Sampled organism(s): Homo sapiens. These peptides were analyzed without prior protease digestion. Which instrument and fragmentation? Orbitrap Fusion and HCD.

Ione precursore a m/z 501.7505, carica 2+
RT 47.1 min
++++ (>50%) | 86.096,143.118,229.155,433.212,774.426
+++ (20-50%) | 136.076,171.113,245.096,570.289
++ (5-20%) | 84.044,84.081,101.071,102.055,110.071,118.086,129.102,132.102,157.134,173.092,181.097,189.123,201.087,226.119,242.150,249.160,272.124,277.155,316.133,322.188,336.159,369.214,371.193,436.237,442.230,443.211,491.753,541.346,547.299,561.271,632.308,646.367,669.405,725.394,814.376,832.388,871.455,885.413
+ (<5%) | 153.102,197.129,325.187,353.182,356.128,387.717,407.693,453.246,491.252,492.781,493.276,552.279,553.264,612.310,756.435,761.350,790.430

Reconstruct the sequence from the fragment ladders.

A precursor at m/z 501.7505 with charge 2+ means a neutral mass of 1001.486 Da.

Start at 19.018 (water plus a proton) and follow the y series from the C-terminus:
y1 118.086: +99.068 = V
y2 189.123: +71.037 = A
y3 336.159: +147.036 = M(+15.99)
y4 433.212: +97.053 = P
y5 561.271: +128.059 = Q
y6 632.308: +71.037 = A
y7 761.350: +129.042 = E
y8 832.388: +71.038 = A
Delta mass, final y ion to intact peptide (MH+): 170.11 = a gap, perhaps A + V, or G + L/I

b ladder from the N-terminus, baseline proton = 1.007:
b2 171.113: +170.106 = a gap, perhaps A + V, or G + L/I
b3 242.150: +71.037 = A
b4 371.193: +129.043 = E
b5 442.230: +71.037 = A
b6 570.289: +128.059 = Q
b8 814.376: +244.087 = a gap, perhaps D + E, or M(+15.99) + P
b9 885.413: +71.037 = A
Delta (MH+ - H2O - last b): 99.07 = V

Result: [170.106]AEAQPM(+15.99)AV, incomplete where a mass is shown.

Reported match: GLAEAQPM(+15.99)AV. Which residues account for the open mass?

170.106 Da is GL, whose residues add up to 170.106.
The whole peptide comes to 1001.485 Da, against 1001.486 measured.

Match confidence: 99%
Assigned peaks: {"84.04": "imm. E-H2O", "86.10": "imm. L/I", "101.07": "imm. Q", "102.06": "imm. E", "118.09": "y1", "143.12": "a2", "153.10": "b2-H2O", "171.11": "b2", "173.09": "int AE-CO", "189.12": "y2", "201.09": "int AE", "226.12": "int QP", "242.15": "b3", "245.10": "int PM(+15.99)", "272.12": "int AEA", "316.13": "int PM(+15.99)A", "336.16": "y3", "353.18": "b4-H2O", "369.21": "y4-CH4SO", "371.19": "b4", "433.21": "y4", "442.23": "b5", "552.28": "b6-H2O", "553.26": "b6-NH3", "561.27": "y5", "570.29": "b6", "632.31": "y6", "761.35": "y7", "814.38": "b8", "832.39": "y8", "885.41": "b9"}